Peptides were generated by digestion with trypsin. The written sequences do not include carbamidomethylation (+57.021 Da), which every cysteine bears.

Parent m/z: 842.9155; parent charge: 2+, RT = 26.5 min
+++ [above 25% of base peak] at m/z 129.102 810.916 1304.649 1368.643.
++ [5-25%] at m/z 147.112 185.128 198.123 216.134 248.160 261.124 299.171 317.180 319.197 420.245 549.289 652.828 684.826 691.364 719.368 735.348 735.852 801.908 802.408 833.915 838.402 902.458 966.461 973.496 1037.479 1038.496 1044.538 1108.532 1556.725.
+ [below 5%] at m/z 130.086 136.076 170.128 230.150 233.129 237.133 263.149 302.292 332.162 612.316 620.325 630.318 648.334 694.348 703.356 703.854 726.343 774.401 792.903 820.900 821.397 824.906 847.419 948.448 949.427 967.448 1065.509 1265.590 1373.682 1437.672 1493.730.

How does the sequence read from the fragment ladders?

With a charge of 2+, the precursor at m/z 842.9155 amounts to 1683.816 Da as a neutral molecule.

We read the y series from the C-terminus, starting from water plus a proton (19.018):
y1 147.112: +128.094 = K
y2 248.160: +101.048 = T
y3 319.197: +71.037 = A
y4 420.245: +101.048 = T
y5 549.289: +129.044 = E
y6 620.325: +71.036 = A
y7 691.364: +71.039 = A
y8 838.402: +147.038 = M(+15.99)
y9 966.461: +128.059 = Q
y10 1037.479: +71.018 = A
y11 1108.532: +71.053 = A
y13 1368.643: +260.111 = possibly L/I + M(+15.99), or P + Y
y15 1556.725: +188.082 = possibly S + T
Final y -> MH+: 128.10 = K

From a start of one proton (1.007), the b ions read from the N-terminal end:
b2 216.134: +215.127 = possibly K + S
b3 317.180: +101.046 = T
b 648.334: +331.154 = a stretch of undetermined residues
b 719.368: +71.034 = A
b 847.419: +128.051 = Q
b 1065.509: +218.090 = possibly A + F, or A + M(+15.99), or M + S
b 1265.590: +200.081 = possibly A + E
b 1437.672: +172.082 = possibly A + T
Taking water and the last b ion from MH+ leaves 229.14 = possibly K + T

The complement of y 1556.725 lies 87.03 from b 216.134: S

Partial sequence: KST[260.111 Da]AAQM[Oxidation]AAETATK.

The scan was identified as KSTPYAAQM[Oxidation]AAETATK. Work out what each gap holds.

260.111 = PY (calculated 260.116)
Peptide mass: 1683.814 Da (calculated).

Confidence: confident, 99%
Annotation:
| m/z | ion |
|---|---|
| 129.10 | y1-H2O |
| 130.09 | y1-NH3 |
| 136.08 | imm Y |
| 147.11 | y1 |
| 198.12 | b2-H2O |
| 216.13 | b2 |
| 230.15 | y2-H2O |
| 233.13 | int. PY-CO |
| 248.16 | y2 |
| 261.12 | int. PY |
| 299.17 | b3-H2O |
| 317.18 | b3 |
| 319.20 | y3 |
| 332.16 | int. PYA |
| 420.25 | y4 |
| 549.29 | y5 |
| 620.33 | y6 |
| 630.32 | b6-H2O |
| 648.33 | b6 |
| 652.83 | y13-CH4SO++ |
| 684.83 | y13++ |
| 691.36 | y7 |
| 703.36 | y14-CH4SO++ |
| 703.85 | y14-CH4SO++ 13C |
| 719.37 | b7 |
| 726.34 | y14-H2O++ |
| 735.35 | y14++ |
| 735.85 | y14++ 13C |
| 774.40 | y8-CH4SO |
| 810.92 | p-CH4SO++ |
| 833.92 | p-H2O++ |
| 838.40 | y8 |
| 847.42 | b8 |
| 902.46 | y9-CH4SO |
| 948.45 | y9-H2O |
| 949.43 | y9-NH3 |
| 966.46 | y9 |
| 973.50 | y10-CH4SO |
| 1037.48 | y10 |
| 1044.54 | y11-CH4SO |
| 1065.51 | b10 |
| 1108.53 | y11 |
| 1265.59 | b12 |
| 1304.65 | y13-CH4SO |
| 1368.64 | y13 |
| 1437.67 | b14 |
| 1556.73 | y15 |